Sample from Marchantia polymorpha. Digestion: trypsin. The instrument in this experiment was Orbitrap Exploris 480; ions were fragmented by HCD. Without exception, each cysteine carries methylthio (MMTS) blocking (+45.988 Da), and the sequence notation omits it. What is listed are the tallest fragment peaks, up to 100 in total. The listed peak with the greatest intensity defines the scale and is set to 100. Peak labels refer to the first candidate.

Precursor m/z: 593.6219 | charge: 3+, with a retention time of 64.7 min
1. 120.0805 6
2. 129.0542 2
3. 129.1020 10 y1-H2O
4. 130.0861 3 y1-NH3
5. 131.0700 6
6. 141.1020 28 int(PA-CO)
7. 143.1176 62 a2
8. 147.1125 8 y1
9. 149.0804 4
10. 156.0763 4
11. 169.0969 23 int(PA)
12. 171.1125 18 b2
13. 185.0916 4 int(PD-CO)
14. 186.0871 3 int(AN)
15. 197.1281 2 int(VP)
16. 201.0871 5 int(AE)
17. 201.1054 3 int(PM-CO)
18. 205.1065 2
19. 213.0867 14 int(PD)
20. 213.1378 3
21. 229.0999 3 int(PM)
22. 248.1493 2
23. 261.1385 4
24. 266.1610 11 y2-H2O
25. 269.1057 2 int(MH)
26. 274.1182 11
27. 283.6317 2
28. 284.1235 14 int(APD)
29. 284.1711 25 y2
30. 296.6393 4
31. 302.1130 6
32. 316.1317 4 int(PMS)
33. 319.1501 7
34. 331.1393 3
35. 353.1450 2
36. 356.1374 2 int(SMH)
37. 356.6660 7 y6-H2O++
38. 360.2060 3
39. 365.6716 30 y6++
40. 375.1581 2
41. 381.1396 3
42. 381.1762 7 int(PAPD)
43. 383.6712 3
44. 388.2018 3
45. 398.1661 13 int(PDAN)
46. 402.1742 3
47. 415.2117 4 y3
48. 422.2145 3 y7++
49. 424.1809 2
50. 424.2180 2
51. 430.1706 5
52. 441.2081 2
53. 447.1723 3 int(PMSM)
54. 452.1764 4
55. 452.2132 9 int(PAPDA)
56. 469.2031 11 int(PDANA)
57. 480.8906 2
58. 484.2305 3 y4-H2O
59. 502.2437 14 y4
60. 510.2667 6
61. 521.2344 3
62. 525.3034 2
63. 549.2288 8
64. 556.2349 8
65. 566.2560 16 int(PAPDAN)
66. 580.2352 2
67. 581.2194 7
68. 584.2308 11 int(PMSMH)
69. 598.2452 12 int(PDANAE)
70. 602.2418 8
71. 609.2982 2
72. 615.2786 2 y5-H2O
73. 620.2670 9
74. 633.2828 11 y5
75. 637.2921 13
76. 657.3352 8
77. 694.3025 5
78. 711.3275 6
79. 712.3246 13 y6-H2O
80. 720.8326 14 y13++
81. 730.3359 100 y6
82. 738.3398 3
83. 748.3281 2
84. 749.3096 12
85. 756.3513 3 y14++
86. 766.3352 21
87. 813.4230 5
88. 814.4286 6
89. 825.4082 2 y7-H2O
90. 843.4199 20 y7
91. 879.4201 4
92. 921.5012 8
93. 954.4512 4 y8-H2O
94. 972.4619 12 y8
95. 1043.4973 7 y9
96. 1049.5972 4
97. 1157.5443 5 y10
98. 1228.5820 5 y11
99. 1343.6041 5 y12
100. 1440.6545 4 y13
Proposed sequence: AVPAPDANAELPMSMHK
Assignment confidence: very high
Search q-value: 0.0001
Order taken from the database: A1-V2